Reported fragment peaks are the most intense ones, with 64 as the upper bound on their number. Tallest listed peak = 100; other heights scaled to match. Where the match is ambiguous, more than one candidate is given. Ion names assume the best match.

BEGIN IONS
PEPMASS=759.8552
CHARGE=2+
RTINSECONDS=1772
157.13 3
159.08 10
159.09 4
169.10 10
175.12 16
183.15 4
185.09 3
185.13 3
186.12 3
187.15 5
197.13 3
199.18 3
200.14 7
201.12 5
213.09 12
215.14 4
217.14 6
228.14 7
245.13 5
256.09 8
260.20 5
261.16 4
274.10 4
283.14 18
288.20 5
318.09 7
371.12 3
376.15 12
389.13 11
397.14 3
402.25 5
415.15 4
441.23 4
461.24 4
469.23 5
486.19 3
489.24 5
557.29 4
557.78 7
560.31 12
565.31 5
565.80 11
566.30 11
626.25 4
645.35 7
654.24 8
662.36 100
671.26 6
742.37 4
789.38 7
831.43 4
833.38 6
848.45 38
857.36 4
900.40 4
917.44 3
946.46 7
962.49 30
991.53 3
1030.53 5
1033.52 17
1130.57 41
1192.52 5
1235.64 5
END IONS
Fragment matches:
175.12 → y1 +R
288.20 → y2 +L
402.25 → y3 +N
565.31 → y4 +Y
662.36 → y5 +P
848.45 → y6 +W
962.49 → y7 +N
1033.52 → y8 +A
1130.57 → y9 +P
565.80 → y9²⁺
159.08 → b2 +AS
274.10 → b3 +D
389.13 → b4 +D
486.19 → b5 +P
671.26 → b7 +AN
857.36 → b8 +W
645.35 → y5-NH3
831.43 → y6-NH3
256.09 → b3-H2O
371.12 → b4-H2O
654.24 → b7-NH3
169.10 → int PA
185.09 → int DP-CO
200.14 → int NL-CO
213.09 → int DP
228.14 → int NL
283.14 → int PAN
318.09 → int SDD
415.15 → int SDDP
469.23 → int PANW
159.09 → immonium W
566.30 → y9²⁺ iso1
Candidate: ASDDPANWPYNLR
Confidence in the match: high
Alternatives: none in contention
Mods: none
Theoretical neutral mass: 1517.6899 Da
Precursor mass error: +3.9 ppm
Explained intensity: 73%
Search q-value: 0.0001
Order taken from the database: A1-S2

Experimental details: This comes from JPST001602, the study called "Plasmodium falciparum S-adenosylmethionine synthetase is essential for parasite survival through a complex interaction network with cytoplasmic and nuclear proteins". The sample: organism: Plasmodium falciparum; strain: NF54; extract: streptavidin pull-down of biotinylated proteins; method: nanoLC-MS/MS Orbitrap Exploris 480 DDA positive mode. Proteolysis: trypsin. The fragmentation method was HCD.